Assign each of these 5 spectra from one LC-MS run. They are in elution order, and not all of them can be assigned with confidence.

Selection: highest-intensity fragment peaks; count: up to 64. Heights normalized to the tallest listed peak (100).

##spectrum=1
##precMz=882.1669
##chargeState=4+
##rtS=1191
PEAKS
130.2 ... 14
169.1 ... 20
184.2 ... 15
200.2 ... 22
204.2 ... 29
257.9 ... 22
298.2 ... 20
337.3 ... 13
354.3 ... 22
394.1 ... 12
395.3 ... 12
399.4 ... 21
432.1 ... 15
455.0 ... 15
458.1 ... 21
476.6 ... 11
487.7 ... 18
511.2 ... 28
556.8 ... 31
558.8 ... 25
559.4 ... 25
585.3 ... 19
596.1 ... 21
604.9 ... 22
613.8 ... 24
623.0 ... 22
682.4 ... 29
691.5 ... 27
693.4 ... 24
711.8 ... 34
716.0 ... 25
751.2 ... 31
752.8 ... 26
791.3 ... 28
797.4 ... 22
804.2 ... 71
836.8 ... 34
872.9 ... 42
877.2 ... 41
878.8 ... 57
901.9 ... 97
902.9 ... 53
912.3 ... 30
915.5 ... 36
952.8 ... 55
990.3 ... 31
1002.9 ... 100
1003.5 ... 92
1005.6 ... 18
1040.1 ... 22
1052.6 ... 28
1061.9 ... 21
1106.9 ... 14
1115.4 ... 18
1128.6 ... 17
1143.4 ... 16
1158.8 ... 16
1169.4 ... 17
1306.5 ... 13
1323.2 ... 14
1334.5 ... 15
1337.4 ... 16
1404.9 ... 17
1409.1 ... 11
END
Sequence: AQEETPQQPEAAAAVTTPVTPAGHSHPETNSN[+0.9840]EK
Probability: 0.40
Alternative assignments: AQEETPQQPEAAAAVTTPVTPAGHSHPETN[+0.9840]SNEK, 0.40
The peaks do not settle the modification site.
Fragment ions (first sequence):
693.4	y6+
1143.4	y10+
1337.4	y12+
901.9	y17++
952.8	y18++
1002.9	y19++
1052.6	y20++
990.3	y29+++
200.2	b2+
458.1	b4+
559.4	b5+
912.3	b8+
711.8	b14++
804.2	y15++ or y7-H2O+

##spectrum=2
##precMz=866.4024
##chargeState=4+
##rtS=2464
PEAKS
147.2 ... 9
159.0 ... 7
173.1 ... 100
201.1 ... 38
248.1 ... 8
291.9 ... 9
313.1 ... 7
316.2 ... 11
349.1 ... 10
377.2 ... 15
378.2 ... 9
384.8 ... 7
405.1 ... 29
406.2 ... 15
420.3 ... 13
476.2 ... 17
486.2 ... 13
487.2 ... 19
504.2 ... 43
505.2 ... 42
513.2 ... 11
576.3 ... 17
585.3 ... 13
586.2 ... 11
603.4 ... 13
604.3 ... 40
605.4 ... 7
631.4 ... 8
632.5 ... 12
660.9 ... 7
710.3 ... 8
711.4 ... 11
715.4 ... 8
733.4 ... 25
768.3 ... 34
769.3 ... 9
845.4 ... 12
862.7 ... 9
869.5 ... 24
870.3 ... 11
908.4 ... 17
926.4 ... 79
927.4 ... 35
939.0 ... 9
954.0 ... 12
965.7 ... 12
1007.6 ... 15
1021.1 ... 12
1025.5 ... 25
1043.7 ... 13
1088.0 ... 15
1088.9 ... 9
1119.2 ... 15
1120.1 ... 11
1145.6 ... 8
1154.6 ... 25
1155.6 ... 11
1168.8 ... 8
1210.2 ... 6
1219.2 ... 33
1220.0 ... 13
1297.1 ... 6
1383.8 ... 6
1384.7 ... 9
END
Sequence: SLDGASVSEN[+0.9840]HEIYM[+15.9949]KDSVSAAEVGTGQYATTK
Probability: 0.60
Alternative assignments: SLDGASVSENHEIYM[+15.9949]KDSVSAAEVGTGQYATTK selected as M+1, 0.05
Deamidation and a 13C precursor both add about 1 Da.
Fragment ions (first sequence):
147.2	y1+
248.1	y2+
349.1	y3+
420.3	y4+
711.4	y6+
768.3	y7+
384.8	y7++
869.5	y8+
926.4	y9+
1025.5	y10+
1154.6	y11+
1383.8	y14+
201.1	b2+
316.2	b3+
1219.2	b23++
908.4	y9-H2O+
173.1	a2+
513.2	b6-H2O+ or y10++
769.3	y7+ 13C
870.3	y8+ 13C
927.4	y9+ 13C
1155.6	y11+ 13C

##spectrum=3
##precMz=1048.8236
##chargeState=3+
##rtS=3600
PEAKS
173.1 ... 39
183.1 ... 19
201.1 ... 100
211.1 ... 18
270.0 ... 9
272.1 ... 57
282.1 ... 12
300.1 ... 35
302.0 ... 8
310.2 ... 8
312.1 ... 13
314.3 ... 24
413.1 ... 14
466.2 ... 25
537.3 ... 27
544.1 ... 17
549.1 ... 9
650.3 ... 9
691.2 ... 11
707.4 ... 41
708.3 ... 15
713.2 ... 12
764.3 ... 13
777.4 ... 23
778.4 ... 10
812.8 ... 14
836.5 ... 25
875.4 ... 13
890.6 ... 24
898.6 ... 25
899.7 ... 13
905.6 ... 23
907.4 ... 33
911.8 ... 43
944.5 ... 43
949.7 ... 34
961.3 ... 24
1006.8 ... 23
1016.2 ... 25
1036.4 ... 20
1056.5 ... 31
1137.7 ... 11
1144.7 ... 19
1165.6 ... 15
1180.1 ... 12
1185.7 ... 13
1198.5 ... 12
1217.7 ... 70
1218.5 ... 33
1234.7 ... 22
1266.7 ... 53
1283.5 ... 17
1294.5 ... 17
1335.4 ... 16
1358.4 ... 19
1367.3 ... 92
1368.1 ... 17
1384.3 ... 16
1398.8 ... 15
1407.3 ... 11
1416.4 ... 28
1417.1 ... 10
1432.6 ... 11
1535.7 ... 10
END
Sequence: SLLPSDPM[+15.9949]PSKNIS[+79.9663]LSSEEEAEGLAGHPR
Probability: 0.35
Alternative assignments: SLLPSDPM[+15.9949]PSKNISLS[+79.9663]SEEEAEGLAGHPR, 0.35; SLLPSDPM[+15.9949]PSKNISLSS[+79.9663]EEEAEGLAGHPR, 0.20
The peaks do not settle the modification site.
Fragment ions (first sequence):
272.1	y2+
466.2	y4+
537.3	y5+
650.3	y6+
707.4	y7+
836.5	y8+
907.4	y9+
1036.4	y10+
1165.6	y11+
1294.5	y12+
1144.7	y21++
1266.7	y23++
1368.1	y25++
1416.4	y26++
944.5	y26+++
201.1	b2+
314.3	b3+
1283.5	b12+
1407.3	y26-H2O++
949.7	y27-H3PO4+++
183.1	b2-H2O+
173.1	a2+
911.8	y26-H3PO4+++ or y25+++
1217.7	y23-H3PO4++ or y22++
1016.2	precursor-H3PO4+++
708.3	y7+ 13C

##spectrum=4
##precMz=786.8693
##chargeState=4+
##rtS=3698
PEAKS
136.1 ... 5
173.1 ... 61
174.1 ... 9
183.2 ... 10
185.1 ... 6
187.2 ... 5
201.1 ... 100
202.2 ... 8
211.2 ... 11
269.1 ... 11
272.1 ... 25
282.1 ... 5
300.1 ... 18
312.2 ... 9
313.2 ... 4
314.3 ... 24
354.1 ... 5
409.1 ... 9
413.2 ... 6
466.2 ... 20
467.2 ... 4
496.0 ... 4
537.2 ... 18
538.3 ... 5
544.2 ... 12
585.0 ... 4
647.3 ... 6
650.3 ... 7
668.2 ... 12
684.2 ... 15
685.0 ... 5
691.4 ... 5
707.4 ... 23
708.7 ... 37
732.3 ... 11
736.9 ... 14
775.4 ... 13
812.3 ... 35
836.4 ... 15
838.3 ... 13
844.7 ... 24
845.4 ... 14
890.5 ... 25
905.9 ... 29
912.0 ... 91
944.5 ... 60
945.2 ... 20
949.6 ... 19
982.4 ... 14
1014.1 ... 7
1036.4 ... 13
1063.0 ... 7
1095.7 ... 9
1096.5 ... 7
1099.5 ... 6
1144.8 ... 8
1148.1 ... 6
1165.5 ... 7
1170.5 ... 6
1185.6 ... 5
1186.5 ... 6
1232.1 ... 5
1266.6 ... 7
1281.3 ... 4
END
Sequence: SLLPSDPM[+15.9949]PSKNIS[+79.9663]LSSEEEAEGLAGHPR
Probability: 0.40
Alternative assignments: SLLPSDPM[+15.9949]PSKNISLS[+79.9663]SEEEAEGLAGHPR, 0.20; SLLPSDPM[+15.9949]PS[+79.9663]KNISLSSEEEAEGLAGHPR, 0.20
The peaks do not settle the modification site.
Fragment ions (first sequence):
272.1	y2+
409.1	y3+
466.2	y4+
537.2	y5+
269.1	y5++
650.3	y6+
707.4	y7+
354.1	y7++
836.4	y8+
1036.4	y10+
1165.5	y11+
691.4	y13++
1144.8	y21++
844.7	y23+++
944.5	y26+++
201.1	b2+
314.3	b3+
1170.5	b22-H3PO4++
173.1	a2+
812.3	y22+++ or y23-H3PO4+++
912.0	y25+++ or y26-H3PO4+++
982.4	y27+++ or b18-NH3++
467.2	y4+ 13C
538.3	y5+ 13C

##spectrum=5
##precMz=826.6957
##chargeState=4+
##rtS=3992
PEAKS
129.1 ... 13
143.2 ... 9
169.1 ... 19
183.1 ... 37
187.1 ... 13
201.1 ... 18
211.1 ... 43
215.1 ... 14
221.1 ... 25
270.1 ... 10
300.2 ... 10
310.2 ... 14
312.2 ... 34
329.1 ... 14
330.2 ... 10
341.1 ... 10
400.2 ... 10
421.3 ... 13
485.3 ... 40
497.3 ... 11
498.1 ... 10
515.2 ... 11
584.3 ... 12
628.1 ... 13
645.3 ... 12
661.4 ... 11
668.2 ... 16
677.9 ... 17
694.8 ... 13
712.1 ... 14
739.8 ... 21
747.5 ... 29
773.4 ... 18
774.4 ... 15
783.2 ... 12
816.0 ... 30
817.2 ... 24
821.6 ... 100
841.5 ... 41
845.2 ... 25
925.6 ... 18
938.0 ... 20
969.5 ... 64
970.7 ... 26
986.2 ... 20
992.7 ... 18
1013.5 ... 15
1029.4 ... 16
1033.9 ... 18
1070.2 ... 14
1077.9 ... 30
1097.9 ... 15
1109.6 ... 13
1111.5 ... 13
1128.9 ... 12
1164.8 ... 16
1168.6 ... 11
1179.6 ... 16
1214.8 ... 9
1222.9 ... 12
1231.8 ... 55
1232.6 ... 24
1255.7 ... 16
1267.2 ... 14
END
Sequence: VDNADLAAAPGLEQVKEAGVVNGDPVSLGIQKK selected as M+1
Probability: 0.99
Alternative assignments: none close
Mods: none; Matched intensity: 40%; Bond coverage: 14 of 32; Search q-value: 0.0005
Fragment ions:
773.4	y7+
969.5	y9+
485.3	y9++
1255.7	y12+
677.9	y13++
1033.9	y20++
1097.9	y21++
1231.8	y24++
821.6	y24+++
1267.2	y25++
845.2	y25+++
215.1	b2+
329.1	b3+
400.2	b4+
515.2	b5+
628.1	b6+
841.5	b9+
925.6	b19++
187.1	a2+

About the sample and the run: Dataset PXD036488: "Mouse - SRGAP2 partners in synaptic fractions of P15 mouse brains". Organism: Mus musculus. The sample: strain: Swiss; material: brain synaptic membrane fraction; time: postnatal day 15; extract: co-immunoprecipitation, on-bead tryptic digest. enzyme=trypsin. The mass spectrometer used was Orbitrap Fusion, with HCD as the fragmentation method. Fragment tolerance: 0.5 m/z.